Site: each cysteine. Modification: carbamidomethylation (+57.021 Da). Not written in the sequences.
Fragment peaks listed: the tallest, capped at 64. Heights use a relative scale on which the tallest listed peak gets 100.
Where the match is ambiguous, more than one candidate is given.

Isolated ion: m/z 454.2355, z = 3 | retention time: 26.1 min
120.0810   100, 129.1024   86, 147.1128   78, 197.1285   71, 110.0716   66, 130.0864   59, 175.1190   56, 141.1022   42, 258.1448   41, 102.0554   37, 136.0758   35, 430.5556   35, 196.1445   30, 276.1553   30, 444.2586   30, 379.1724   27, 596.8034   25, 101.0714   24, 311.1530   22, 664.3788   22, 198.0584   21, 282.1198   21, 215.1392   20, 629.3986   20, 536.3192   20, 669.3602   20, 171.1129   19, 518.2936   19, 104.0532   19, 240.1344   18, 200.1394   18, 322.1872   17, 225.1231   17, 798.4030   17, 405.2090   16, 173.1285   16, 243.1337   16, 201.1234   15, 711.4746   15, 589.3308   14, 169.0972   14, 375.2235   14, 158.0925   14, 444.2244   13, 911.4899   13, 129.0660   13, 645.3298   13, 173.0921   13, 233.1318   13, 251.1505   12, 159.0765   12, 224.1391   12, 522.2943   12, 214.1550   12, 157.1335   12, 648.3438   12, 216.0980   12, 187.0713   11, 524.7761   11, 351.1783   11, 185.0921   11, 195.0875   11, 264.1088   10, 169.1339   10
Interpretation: APSGHLEFFVEK (confidence 99%)
Modified residues: none; Formula: C64H93N15O18; Intensity explained: 49%; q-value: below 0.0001; Protein match: Flagellar biosynthesis protein FlhG (Flagellar number regulator) (flhG, B6EJC1)
Interpreted peaks:
147.1128,y1
276.1553,y2
375.2235,y3
522.2943,y4
669.3602,y5
798.4030,y6
911.4899,y7
524.7761,y8²⁺
596.8034,y10²⁺
645.3298,y11²⁺
430.5556,y11³⁺
169.0972,b2
129.1024,y1-H2O
130.0864,y1-NH3
258.1448,y2-H2O
141.1022,a2
264.1088,int. SGH-H2O
282.1198,int. SGH
379.1724,int. PSGH
102.0554,immonium E
110.0716,immonium H
120.0810,immonium F

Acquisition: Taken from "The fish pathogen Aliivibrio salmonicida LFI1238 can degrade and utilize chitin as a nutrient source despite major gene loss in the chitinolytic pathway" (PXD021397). The sample comes from Aliivibrio salmonicida LFI1238. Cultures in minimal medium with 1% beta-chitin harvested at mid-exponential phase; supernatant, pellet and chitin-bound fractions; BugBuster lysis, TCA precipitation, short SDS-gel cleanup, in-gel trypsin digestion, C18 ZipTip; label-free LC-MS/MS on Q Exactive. Sample conditions: strain: LFI1238; medium: minimal medium with 1% beta-chitin as sole carbon source; time: mid-exponential phase. Digestion of the proteins employed trypsin. Spectra were recorded on Q Exactive using HCD fragmentation.